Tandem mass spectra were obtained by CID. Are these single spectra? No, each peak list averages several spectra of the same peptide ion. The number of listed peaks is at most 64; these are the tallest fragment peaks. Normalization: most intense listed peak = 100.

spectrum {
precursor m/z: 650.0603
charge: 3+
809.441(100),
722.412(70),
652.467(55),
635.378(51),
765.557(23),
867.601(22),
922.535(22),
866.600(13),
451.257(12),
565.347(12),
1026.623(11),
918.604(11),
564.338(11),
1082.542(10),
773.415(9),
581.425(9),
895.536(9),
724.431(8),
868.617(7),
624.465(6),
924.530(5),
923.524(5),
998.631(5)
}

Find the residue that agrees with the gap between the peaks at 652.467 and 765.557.
Gap: 113.090 | Match: leucine or isoleucine (L/I) | Residue mass: 113.084

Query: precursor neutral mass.
Using (m/z − 1.00728) × 3, the mass is 1947.159 Da.

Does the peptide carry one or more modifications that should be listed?
Yes, it carries carbamidomethylation on C9.

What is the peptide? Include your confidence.
KLILALLTC(cam)LSSALLYR 0.99

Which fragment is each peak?
809.441 (y7) | 722.412 (y6) | 652.467 (b6) | 635.378 (y5) | 765.557 (b7) | 922.535 (y8) | 866.600 (b8) | 451.257 (y3) | 1026.623 (b9) | 564.338 (y4) | 1082.542 (y9) | 624.465 (a6) | 924.530 (y8 iso2) | 923.524 (y8 iso1) | 998.631 (a9)